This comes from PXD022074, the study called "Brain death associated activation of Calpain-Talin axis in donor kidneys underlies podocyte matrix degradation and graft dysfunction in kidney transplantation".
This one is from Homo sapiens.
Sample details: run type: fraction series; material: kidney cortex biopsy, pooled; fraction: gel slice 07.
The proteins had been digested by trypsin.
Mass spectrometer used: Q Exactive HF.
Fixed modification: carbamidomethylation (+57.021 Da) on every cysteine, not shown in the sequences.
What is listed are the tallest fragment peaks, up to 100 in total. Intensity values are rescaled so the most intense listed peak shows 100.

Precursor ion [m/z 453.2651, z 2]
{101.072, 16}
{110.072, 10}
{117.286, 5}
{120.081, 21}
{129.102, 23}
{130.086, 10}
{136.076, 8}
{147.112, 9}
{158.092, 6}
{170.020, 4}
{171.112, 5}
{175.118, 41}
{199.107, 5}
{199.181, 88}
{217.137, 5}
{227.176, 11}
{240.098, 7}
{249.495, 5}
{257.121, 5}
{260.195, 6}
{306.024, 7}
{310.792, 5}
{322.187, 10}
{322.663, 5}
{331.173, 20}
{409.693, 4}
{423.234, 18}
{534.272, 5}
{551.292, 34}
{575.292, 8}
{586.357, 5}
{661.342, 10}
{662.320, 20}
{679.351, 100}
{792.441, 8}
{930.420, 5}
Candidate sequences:
- LIQQTFR - 99%
Molecular formula: C41H68N12O11 | Precursor error: +2.9 ppm | Explained intensity: 75% | Backbone bonds with an ion: 6 of 6 | Protein match: Focal adhesion kinase 1 (PTK2, Q05397) | Position in protein: 223-229 | Organism: Homo sapiens | Order not fixed by the main ion series: none
What each peak is: Imm-Q 101.072, Imm-F 120.081, y1-NH3 158.092, y1 175.118, a2 199.181, b2 227.176, QQ internal 257.121, y2 322.187, y5-H2O++ 331.173, y3 423.234, y4-NH3 534.272, y4 551.292, y5-H2O 661.342, y5-NH3 662.320, y5 679.351, y6 792.441